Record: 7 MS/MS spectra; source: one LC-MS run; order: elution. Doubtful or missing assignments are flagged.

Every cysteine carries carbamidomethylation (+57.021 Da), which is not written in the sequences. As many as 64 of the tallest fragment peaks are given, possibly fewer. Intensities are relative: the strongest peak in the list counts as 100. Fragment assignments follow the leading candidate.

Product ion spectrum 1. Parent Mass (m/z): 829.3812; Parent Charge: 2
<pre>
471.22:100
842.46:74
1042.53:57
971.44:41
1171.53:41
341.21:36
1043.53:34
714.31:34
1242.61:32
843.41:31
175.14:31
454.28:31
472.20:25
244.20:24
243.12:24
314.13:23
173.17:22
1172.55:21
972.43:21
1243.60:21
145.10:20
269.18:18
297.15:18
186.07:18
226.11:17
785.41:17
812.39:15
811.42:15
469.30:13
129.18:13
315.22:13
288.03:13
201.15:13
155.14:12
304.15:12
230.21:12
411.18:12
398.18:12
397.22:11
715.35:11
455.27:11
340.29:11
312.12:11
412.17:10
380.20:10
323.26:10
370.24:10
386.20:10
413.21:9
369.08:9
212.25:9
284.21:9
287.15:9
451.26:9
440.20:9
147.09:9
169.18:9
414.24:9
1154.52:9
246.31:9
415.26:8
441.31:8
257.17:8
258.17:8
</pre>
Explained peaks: 175.14 [y1 +R]; 246.31 [y2 +A]; 471.22 [y5 +PGA]; 714.31 [y8 +GGE]; 785.41 [y9 +A]; 842.46 [y10 +G]; 971.44 [y11 +E]; 1042.53 [y12 +A]; 1171.53 [y13 +E]; 1242.61 [y14 +A]; 173.17 [b2 +TA]; 230.21 [b3 +G]; 287.15 [b4 +G]; 415.26 [b5 +Q]; 454.28 [y5-NH3]; 1154.52 [y13-NH3]; 155.14 [b2-H2O]; 269.18 [b4-H2O]; 397.22 [b5-H2O]; 398.18 [b5-NH3]; 469.30 [b6-NH3]; 145.10 [a2]; 455.27 [y5-NH3+i]; 472.20 [y5+i]; 715.35 [y8+i]; 843.41 [y10+i]; 972.43 [y11+i]; 1043.53 [y12+i]; 1172.55 [y13+i]; 1243.60 [y14+i]
Best hit: TAGGQAEAEGAGGEPGAAR as its M+1 isotope 99%
Mods: none
Order not shown by the fragments: T1-A2, G12-E14, P15-A17

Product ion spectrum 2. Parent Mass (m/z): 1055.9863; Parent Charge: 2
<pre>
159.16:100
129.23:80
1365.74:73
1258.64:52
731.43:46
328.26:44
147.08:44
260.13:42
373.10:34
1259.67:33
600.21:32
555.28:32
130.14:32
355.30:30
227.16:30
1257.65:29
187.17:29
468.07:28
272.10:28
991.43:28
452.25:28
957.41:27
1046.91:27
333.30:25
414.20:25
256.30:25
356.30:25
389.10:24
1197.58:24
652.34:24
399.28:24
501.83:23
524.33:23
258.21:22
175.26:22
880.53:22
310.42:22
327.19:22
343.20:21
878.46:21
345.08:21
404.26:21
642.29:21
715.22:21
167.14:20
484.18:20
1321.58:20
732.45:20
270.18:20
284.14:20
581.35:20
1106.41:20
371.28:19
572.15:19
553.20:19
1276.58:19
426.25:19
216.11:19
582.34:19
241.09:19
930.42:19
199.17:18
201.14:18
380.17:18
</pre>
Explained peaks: 147.08 [y1 +K]; 333.30 [y2 +W]; 404.26 [y3 +A]; 731.43 [y6 +PTE]; 957.41 [y8 +PE]; 991.43 [y17²⁺]; 258.21 [b2 +KE]; 373.10 [b3 +D]; 129.23 [y1-H2O]; 241.09 [b2-NH3]; 484.18 [b4-H2O]; 345.08 [a3]; 159.16 [immonium W]; 732.45 [y6+i]
Best hit: KEDEPPEQAEPEPTEAWK as its M+1 isotope 75%

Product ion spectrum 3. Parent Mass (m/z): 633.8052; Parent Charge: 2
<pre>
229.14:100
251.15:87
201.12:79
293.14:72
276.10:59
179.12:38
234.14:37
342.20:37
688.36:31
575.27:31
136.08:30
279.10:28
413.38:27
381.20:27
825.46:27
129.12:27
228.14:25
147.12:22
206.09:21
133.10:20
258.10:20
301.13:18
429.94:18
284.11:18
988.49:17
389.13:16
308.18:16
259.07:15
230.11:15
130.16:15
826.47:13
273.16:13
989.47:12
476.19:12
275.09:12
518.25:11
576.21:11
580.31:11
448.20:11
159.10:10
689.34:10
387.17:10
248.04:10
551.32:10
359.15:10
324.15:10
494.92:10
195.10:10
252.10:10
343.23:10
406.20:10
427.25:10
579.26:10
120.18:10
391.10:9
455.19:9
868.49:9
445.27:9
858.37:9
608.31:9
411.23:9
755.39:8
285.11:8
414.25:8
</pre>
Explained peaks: 147.12 [y1 +K]; 234.14 [y2 +S]; 381.20 [y3 +F]; 518.25 [y4 +H]; 575.27 [y5 +G]; 688.36 [y6 +L]; 825.46 [y7 +H]; 413.38 [y7²⁺]; 988.49 [y8 +Y]; 494.92 [y8²⁺]; 279.10 [b2 +MF]; 579.26 [b4 +YH]; 129.12 [y1-H2O]; 251.15 [a2]; 551.32 [a4]; 120.18 [immonium F]; 136.08 [immonium Y]; 576.21 [y5+i]; 689.34 [y6+i]; 826.47 [y7+i]; 989.47 [y8+i]
Best hit: MFYHLGHFSK 99%
Mods: none
Error: -4.5 ppm
Order not shown by the fragments: M1-F2

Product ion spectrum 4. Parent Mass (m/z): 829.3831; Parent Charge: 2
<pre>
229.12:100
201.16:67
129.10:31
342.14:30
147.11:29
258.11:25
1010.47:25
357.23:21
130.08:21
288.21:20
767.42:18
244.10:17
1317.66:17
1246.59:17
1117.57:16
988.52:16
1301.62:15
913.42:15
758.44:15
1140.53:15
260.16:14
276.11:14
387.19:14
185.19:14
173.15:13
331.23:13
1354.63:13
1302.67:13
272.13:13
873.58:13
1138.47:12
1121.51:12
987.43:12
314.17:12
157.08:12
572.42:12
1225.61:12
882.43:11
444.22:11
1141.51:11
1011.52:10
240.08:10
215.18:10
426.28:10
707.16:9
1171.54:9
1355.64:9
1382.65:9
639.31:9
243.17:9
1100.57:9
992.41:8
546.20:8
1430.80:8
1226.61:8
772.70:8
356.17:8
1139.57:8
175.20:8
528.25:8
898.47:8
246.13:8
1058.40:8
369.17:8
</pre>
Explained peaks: 147.11 [y1 +K]; 276.11 [y2 +E]; 882.43 [y8]; 1010.47 [y10 +GA]; 1138.47 [y11 +Q]; 1301.62 [y12 +Y]; 229.12 [b2 +ID]; 357.23 [b3 +Q]; 913.42 [b8]; 1140.53 [b11 +AVG]; 1382.65 [b13 +LE]; 129.10 [y1-H2O]; 258.11 [y2-H2O]; 387.19 [y3-H2O]; 1121.51 [y11-NH3]; 758.44 [b7-H2O]; 201.16 [a2]; 1225.61 [a12]; 1354.63 [a13]; 1011.52 [y10+i]; 1139.57 [y11+i]; 1141.51 [b11+i]; 1302.67 [y12+i]
Best hit: IDQYQGADAVGLEEK with a sodium ion in place of a proton (+21.982 Da) (unlocalised) 90%

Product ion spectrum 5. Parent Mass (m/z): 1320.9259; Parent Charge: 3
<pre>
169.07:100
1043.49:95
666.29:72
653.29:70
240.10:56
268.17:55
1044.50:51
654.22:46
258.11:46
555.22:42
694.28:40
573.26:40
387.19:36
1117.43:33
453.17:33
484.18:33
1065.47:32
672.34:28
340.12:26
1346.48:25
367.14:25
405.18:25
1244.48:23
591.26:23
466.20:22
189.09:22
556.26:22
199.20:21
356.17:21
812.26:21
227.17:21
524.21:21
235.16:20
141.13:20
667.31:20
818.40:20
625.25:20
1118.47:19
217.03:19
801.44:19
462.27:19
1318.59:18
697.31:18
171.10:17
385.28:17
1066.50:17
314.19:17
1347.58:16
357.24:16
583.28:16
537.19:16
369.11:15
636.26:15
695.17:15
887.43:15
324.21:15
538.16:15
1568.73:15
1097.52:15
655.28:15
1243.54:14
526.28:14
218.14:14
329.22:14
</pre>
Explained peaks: 218.14 [y2 +AK]; 462.27 [y4 +DE]; 591.26 [y5 +E]; 818.40 [y7 +NI]; 1043.49 [y9 +PQ]; 1243.54 [y11 +AE]; 1568.73 [y14 +PVE]; 1097.52 [y29³⁺]; 189.09 [b2 +ST]; 405.18 [b4 +SE]; 573.26 [b6 +PA]; 672.34 [b7 +V]; 385.28 [b8²⁺ +P]; 1346.48 [b13]; 329.22 [y3-H2O]; 801.44 [y7-NH3]; 171.10 [b2-H2O]; 258.11 [b3-H2O]; 387.19 [b4-H2O]; 484.18 [b5-H2O]; 555.22 [b6-H2O]; 1318.59 [a13]; 1044.50 [y9+i]; 1347.58 [b13+i]
Best hit: STSEPAVPPEEAEPHTEPEEQVPVEAEPQNIEDEAK plus a sodium ion in place of a proton (+21.982 Da), site not determined 40%

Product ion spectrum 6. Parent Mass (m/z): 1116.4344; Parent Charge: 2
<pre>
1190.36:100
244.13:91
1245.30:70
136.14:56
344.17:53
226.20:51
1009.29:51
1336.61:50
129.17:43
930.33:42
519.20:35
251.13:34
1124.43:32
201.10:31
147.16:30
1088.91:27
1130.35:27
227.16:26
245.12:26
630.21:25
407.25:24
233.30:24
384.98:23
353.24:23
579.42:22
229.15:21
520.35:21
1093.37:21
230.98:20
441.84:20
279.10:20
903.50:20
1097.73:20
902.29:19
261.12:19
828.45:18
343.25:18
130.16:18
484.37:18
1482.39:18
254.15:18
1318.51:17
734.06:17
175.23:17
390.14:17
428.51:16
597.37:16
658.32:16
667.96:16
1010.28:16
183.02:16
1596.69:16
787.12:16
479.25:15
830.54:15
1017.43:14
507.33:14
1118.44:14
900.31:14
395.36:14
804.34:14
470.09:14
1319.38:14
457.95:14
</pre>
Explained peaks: 147.16 [y1 +K]; 244.13 [y2 +P]; 407.25 [y3 +Y]; 579.42 [y5 +GD]; 930.33 [y8 +MGY]; 1124.43 [y10 +D[Cation:Na]G]; 1336.61 [y12 +PD]; 1596.69 [y14 +PY]; 229.15 [b2 +VE]; 344.17 [b3 +D]; 507.33 [b4 +Y]; 1245.30 [b10]; 129.17 [y1-H2O]; 226.20 [y2-H2O]; 390.14 [y3-NH3]; 1318.51 [y12-H2O]; 201.10 [a2]; 479.25 [a4]; 136.14 [immonium Y]; 1319.38 [y12-H2O+i]
Best hit: VEDYEPYPDDGMGYGDYPK with a sodium ion in place of a proton (+21.982 Da) (unlocalised) 90%

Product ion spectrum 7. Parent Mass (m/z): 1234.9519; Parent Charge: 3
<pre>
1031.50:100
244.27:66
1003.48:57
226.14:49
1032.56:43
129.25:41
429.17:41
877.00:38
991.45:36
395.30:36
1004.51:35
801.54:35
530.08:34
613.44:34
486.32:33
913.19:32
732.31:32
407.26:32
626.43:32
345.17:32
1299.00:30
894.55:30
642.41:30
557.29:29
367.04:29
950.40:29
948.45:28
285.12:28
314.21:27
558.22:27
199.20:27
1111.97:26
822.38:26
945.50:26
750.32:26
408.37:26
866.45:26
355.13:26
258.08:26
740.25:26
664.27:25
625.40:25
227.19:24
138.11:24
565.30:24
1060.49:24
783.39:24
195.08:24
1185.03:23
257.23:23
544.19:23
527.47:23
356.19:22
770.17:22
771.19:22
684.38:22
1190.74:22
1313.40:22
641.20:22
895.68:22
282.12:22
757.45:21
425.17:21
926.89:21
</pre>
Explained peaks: 244.27 [y2 +PK]; 407.26 [y3 +Y]; 801.54 [y7]; 948.45 [y8 +F]; 314.21 [b3 +LIS]; 757.45 [b7]; 894.55 [b8 +H]; 1031.50 [b9 +H]; 613.44 [b11²⁺ +PP]; 926.89 [b17²⁺]; 991.45 [b18²⁺ +E]; 129.25 [y1-H2O]; 226.14 [y2-H2O]; 199.20 [a2]; 642.41 [a6]; 895.68 [b8+i]; 1032.56 [b9+i]
Best hit: LISEQVSHHPPISAFHAEGLNNDFIFHGSIYPK as its M+1 isotope 90%
Mods: none
Order not shown by the fragments: L1-S3, E4-S7, I12-A17, G19-I25, H27-I30, P32-K33

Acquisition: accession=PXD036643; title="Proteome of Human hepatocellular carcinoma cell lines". Species sampled: Homo sapiens. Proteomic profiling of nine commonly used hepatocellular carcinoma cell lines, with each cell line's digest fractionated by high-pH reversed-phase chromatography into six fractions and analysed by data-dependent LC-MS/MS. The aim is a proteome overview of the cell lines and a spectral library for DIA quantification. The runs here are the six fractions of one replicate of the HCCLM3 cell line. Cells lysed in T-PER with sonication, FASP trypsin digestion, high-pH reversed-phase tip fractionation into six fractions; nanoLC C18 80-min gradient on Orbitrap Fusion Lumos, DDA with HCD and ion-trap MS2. Proteolysis was carried out with trypsin. For these spectra the fragmentation method was HCD. Fragment m/z values are accurate only to about 0.5.